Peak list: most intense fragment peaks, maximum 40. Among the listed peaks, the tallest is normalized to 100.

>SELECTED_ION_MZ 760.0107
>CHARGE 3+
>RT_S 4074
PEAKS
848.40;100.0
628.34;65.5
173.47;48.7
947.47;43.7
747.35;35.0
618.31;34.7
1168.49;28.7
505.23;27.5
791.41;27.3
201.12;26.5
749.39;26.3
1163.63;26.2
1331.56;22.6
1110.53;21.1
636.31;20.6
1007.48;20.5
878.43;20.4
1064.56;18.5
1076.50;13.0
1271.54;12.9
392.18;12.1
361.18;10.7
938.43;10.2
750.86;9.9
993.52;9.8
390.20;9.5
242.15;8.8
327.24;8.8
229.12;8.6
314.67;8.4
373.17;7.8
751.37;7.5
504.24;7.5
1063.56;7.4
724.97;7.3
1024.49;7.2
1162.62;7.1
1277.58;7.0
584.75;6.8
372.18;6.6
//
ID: VHSPSGALEEC(+58.01)YVTEIDQDK 0.99
Chemical formula: C96H148N24O38S; Theoretical neutral mass: 2277.0107 Da; Error: -0.2 ppm; Backbone bonds with an ion: 11 of 19; Measured neutral mass: 2277.010 Da
Matched peaks: 201.12 [int. VT], 229.12 [int. ID], 242.15 [int. GAL], 372.18 [y3-18], 373.17 [y3-17], 390.20 [y3], 504.24 [b10^2], 505.23 [y4], 584.75 [b11^2], 618.31 [y5], 636.31 [b7], 747.35 [y6], 749.39 [b8], 848.40 [y7], 878.43 [b9], 947.47 [y8], 1007.48 [b10], 1110.53 [y9], 1168.49 [b11], 1271.54 [y10], 1331.56 [b12]

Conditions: Material from Sus scrofa was analysed. Conditions of this sample: material: vocal fold; treatment: decellularized. The digest was prepared with trypsin. Data were collected on Orbitrap Fusion.